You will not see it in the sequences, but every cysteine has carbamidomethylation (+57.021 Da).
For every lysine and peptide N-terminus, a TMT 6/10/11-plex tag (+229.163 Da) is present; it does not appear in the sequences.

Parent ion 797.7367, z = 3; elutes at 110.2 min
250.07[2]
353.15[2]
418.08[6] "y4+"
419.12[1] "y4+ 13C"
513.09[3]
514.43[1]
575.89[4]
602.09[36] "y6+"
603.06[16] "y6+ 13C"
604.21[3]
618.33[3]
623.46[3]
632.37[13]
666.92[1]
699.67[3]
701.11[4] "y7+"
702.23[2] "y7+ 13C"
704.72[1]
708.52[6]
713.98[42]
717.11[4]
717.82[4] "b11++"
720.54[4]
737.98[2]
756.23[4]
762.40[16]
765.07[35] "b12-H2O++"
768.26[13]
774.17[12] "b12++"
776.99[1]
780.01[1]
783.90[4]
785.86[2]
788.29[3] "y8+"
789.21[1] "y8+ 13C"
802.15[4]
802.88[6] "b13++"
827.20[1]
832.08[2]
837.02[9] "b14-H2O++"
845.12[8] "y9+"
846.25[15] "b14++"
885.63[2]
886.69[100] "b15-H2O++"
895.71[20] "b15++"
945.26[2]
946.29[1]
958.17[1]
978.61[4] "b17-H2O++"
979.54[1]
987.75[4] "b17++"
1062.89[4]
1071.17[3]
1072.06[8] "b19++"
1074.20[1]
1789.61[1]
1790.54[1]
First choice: FADVLGLEEETLGSVPSPACA
Conf.: high, 90%
Modifications: only the fixed ones
Chemical formula: C102[13C]4H168N23[15N]O36S
Precursor error: +0.2 ppm
Bond coverage: 7 of 20
Taxon: Mus musculus
Observed mass: 2390.188 Da
Peptide ends: one end was not made by the enzyme
Order not shown by the fragments: F1-T11, P16-S17, P18-A19, C20-A21

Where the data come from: The sample analysed here came from Mus musculus. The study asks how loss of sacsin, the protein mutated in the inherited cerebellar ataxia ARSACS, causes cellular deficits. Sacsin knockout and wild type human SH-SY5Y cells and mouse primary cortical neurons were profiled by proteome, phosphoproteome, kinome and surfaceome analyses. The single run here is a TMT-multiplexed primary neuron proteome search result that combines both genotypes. Proteolysis was carried out with trypsin. MS/MS fragmentation: CID. Fragment masses are of low resolution, good to about 0.5 m/z.